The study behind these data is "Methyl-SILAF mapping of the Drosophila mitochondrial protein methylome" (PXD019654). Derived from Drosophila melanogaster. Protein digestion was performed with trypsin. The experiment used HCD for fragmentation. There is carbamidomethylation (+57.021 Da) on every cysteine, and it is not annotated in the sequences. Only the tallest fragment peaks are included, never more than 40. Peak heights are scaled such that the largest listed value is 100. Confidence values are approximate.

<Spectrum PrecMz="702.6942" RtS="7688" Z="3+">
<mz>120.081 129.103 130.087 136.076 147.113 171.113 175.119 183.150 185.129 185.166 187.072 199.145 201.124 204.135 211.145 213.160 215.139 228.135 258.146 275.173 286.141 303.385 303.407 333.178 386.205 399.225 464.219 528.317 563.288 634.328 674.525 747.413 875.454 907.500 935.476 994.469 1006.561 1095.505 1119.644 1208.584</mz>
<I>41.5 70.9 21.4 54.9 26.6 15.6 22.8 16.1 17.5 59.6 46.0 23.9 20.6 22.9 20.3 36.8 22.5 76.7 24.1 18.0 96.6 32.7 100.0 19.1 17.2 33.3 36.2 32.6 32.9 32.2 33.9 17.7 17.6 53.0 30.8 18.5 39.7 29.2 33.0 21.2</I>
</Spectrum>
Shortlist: {"GAVIGIDLGTTNSCLAVMEGK": "90%"}
Modifications: only the fixed ones
Elemental formula: C88H152N24O31S2
Mass error: +5.3 ppm
Backbone bonds with an ion: 9 of 20
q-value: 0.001
Protein match: Heat shock 70 kDa protein cognate 5 (Hsc70-5, P29845)
Assigned peaks:
y(1)-H2O 129.10
y(1)-NH3 130.09
y(1) 147.11
y(2) 204.14
b(3) 228.14
y(3) 333.18
y(4) 464.22
y(5) 563.29
y(6) 634.33
y(7) 747.41
y(9) 994.47
Likely interfering peptide: DAVLVYNLLEQK, charge 2, m/z 702.89; its peaks: b(2) 187.07, y(2) 275.17, b(3) 286.14, b(4) 399.23, y(8) 1006.56, y(9) 1119.64